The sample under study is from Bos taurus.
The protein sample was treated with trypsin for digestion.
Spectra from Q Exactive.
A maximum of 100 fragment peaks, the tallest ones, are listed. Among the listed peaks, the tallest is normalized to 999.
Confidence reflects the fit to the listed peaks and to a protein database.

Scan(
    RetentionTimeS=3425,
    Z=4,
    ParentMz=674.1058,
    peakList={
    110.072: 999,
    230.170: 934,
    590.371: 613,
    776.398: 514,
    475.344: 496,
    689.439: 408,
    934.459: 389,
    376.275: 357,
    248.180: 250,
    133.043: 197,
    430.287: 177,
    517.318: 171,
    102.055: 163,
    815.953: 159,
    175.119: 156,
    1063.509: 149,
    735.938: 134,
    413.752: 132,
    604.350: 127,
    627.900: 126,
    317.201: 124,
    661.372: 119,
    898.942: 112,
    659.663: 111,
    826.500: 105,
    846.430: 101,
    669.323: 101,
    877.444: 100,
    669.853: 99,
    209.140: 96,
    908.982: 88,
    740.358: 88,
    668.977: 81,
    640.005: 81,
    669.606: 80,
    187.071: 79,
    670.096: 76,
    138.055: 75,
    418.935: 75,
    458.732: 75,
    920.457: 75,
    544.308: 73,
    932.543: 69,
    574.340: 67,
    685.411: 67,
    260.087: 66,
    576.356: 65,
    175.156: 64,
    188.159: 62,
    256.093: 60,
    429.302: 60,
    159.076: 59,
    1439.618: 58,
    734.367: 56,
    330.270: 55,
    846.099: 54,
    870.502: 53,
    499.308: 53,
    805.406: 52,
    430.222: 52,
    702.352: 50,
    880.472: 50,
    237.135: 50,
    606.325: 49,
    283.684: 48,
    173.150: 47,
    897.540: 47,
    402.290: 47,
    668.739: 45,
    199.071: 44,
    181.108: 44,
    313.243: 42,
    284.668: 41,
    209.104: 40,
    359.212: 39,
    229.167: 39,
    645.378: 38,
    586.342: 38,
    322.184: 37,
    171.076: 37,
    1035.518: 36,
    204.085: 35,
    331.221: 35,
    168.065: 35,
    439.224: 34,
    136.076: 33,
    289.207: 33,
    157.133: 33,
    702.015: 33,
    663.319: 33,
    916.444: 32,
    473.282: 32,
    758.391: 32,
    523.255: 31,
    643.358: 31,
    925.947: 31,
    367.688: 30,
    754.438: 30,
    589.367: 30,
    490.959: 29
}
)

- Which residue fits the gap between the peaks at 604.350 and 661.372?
  The step is 57.022; glycine (G) has residue mass 57.021 and matches it.

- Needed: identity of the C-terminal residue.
  Lysine, symbol K.

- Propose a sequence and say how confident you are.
  [+229.1629]-SLSSGDTGEC[+57.0215]TDK[+229.1629]AHVDVK[+229.1629]
Est. probability: 0.99

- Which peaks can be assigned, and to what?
  102.055: imm. E, 110.072: imm. H, 133.043: imm. C(cam), 159.076: TG internal, 181.108: AH-28 internal, 187.071: GE internal, 209.104: AH internal, 209.140: HV-28 internal, 230.170: tag ion, 237.135: HV internal, 260.087: SGD internal, 289.207: a1, 317.201: b1, 376.275: y1, 402.290: a2, 413.752: y5^2, 418.935: y7^3, 429.302: K[+229.1629]A internal, 430.287: b2, 475.344: y2, 490.959: y9^3, 499.308: b3-18, 517.318: b3, 544.308: y10^3, 574.340: TDK[+229.1629] internal, 576.356: a4, 586.342: b4-18, 590.371: y3, 604.350: b4, 606.325: y12^3, 627.900: y7^2, 640.005: y13^3, 643.358: b5-18, 645.378: TDK[+229.1629]A internal, 661.372: b5, 669.606: parent-18^4, 669.853: parent-17^4, 685.411: y8^2, 689.439: y4, 702.015: b16^3, 702.352: b16^3 M+1, 734.367: C[+57.0215]TDK[+229.1629] internal, 735.938: y9^2, 740.358: b17^3, 758.391: b6-18, 776.398: b6, 815.953: y10^2, 826.500: y5, 877.444: b7, 880.472: y11^2, 897.540: y6, 898.942: b13^2, 908.982: y12^2, 925.947: b14-17^2, 934.459: b8, 1035.518: a9, 1063.509: b9, 1439.618: b12

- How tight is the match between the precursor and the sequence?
  The calculated m/z comes out at 674.1059, for an error of -0.2 ppm.

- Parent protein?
  Kininogen-2 (KNG2, P01045), residues 219 to 237; it is shared, with other genes numbering 1.